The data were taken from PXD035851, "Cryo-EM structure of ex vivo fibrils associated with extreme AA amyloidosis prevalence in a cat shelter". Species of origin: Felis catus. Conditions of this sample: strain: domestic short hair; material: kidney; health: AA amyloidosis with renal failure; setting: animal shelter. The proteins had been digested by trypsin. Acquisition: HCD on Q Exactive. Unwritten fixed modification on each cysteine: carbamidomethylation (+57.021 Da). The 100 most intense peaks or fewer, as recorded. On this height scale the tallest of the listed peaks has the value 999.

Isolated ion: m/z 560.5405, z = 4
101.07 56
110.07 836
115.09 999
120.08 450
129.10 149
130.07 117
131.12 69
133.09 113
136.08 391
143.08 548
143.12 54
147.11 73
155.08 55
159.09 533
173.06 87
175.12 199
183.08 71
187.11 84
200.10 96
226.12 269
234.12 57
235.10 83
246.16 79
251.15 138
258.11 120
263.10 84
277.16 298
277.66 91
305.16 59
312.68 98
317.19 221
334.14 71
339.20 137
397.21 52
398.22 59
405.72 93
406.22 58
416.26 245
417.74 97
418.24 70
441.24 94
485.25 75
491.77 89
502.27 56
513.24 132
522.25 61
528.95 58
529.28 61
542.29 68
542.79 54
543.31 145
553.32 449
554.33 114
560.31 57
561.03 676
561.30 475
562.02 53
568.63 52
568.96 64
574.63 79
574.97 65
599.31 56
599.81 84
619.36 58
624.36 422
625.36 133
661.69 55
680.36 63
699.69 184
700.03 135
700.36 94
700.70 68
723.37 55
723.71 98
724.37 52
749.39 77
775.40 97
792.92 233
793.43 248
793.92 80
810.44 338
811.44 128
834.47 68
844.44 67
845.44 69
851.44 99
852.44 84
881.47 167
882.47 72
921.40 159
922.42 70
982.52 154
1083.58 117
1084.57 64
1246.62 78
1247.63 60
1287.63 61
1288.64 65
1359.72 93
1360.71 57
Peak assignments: imm. Q = 101.07, imm. H = 110.07, a2 = 115.09, imm. F = 120.08, imm. Y = 136.08, b2 = 143.08, imm. W = 159.09, y1 = 175.12, int PQ = 226.12, y2 = 246.16, int LH = 251.15, b3 = 258.11, int DF = 263.10, y5++ = 277.16, y5++ 13C = 277.66, y6++ = 312.68, y3 = 317.19, int ADF = 334.14, int PQL = 339.20, y7-NH3++ = 397.21, int FLH = 398.22, y7++ = 405.72, y7++ 13C = 406.22, y4 = 416.26, y8++ = 441.24, y9++ = 491.77, int PQLY = 502.27, int DFLH = 513.24, y14+++ = 528.95, y14+++ 13C = 529.28, y10++ = 542.29, y10++ 13C = 542.79, y5 = 553.32, y5 13C = 554.33, y15+++ = 574.63, y15+++ 13C = 574.97, y6 = 624.36, y6 13C = 625.36, y12++ = 680.36, y18+++ = 699.69, y18+++ 13C = 700.03, y18+++ 13C2 = 700.36, y18+++ 13C3 = 700.70, y19+++ = 723.37, y19+++ 13C = 723.71, y14++ = 792.92, y14++ 13C = 793.43, y14++ 13C2 = 793.92, y7 = 810.44, y7 13C = 811.44, y8 = 881.47, y8 13C = 882.47, y9 = 982.52, y10 = 1083.58, y10 13C = 1084.57, y11 = 1246.62, y11 13C = 1247.63, y12 = 1359.72
Peptide matches:
  AADFLHPQLYTTAWAHVAAR 99%
Molecular formula: C104H151N29O27
Theoretical neutral mass: 2238.1334 Da
Precursor mass error: -0.2 ppm
Backbone bonds with an ion: 17 of 19
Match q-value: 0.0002
Protein: Acyl-coenzyme A oxidase (ACOX2, A0ABI7YSE2)
Organism: Felis catus
Precursor neutral mass: 2238.133 Da
Residues whose order the peaks leave open: F4-L5, P7-Q8